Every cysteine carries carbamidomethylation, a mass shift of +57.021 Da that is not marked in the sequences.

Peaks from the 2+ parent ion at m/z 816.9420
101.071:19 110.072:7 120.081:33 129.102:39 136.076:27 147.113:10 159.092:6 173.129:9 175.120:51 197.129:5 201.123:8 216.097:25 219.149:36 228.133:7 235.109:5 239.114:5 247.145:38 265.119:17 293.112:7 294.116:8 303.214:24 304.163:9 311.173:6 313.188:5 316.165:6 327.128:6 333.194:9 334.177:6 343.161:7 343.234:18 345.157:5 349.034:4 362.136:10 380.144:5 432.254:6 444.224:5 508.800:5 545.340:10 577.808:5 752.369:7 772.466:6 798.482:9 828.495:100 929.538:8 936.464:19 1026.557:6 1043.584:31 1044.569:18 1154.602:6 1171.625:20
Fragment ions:
y(7): 828.495
y(1): 175.120
b(2): 247.145
a(2): 219.149
imm(F): 120.081
y(9): 1043.584
int. SQ: 216.097
y(2): 303.214
y(10): 1171.625
imm(Q): 101.071
y(4): 545.340
y(8): 929.538
y(3): 432.254
y(10)-17: 1154.602
b(3): 334.177
y(9)-17: 1026.557
b(3)-18: 316.165
y(10)-17^2: 577.808
int. FS: 235.109
b(4)-18: 444.224
Shortlist:
* VFSQQNTPSVIEKR (confidence 99%)
Mods: none | Molecular formula: C71H117N21O23 | Explained intensity: 59% | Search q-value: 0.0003 | Protein: Uncharacterized protein (NCU05338, Q1K8J3) | Taxon: Neurospora crassa

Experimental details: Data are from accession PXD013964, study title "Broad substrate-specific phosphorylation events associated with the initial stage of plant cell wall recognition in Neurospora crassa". Sample species: Neurospora crassa. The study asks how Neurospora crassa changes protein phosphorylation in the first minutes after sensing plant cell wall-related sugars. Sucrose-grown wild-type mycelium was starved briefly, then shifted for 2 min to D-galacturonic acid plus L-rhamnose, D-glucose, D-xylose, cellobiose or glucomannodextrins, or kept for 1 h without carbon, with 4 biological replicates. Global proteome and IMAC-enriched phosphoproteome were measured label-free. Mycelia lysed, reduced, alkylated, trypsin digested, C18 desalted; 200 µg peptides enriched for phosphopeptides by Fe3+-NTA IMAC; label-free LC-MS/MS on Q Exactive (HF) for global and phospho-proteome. Experimental condition: strain: FGSC 2489; genotype: wild type; medium: Vogel's salts, pre-grown on 2% sucrose; treatment: D-galacturonic acid + L-rhamnose; dose: 1 mM each; time: 2 minute. Protease used: trypsin.